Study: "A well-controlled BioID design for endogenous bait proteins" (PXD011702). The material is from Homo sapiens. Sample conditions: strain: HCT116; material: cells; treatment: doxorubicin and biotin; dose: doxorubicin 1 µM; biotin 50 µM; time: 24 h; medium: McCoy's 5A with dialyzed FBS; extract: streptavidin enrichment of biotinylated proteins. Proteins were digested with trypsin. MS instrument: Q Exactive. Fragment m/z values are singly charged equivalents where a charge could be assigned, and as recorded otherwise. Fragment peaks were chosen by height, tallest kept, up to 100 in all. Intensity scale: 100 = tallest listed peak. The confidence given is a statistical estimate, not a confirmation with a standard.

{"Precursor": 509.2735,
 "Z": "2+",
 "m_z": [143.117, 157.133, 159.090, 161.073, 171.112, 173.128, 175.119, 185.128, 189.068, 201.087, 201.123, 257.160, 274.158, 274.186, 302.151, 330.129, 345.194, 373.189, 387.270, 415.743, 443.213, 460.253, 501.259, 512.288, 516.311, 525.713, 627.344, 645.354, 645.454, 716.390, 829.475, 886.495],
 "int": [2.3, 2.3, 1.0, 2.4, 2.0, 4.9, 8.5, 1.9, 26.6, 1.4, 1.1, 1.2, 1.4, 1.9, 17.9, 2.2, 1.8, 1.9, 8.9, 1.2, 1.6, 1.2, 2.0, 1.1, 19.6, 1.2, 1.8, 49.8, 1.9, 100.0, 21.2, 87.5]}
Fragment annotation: y5 at 716.39 | y7 at 886.50 | y4 at 645.35 | b2 at 189.07 | y6 at 829.48 | b3 at 302.15 | y1 at 175.12 | a2 at 161.07 | int. GL-CO at 143.12 | int. LA-CO at 157.13 | int. GL at 171.11 | int. LA at 185.13 | b4 at 373.19 | y4-H2O at 627.34 | a4 at 345.19 | a3 at 274.16 | W immonium at 159.09
Peptide: MGLAQWRR
Estimated confidence: 55%
Next best: MLGAQWRR (prob. 10%); MVAAANEIAK (prob. 5%)
Observed mass: 1016.532 Da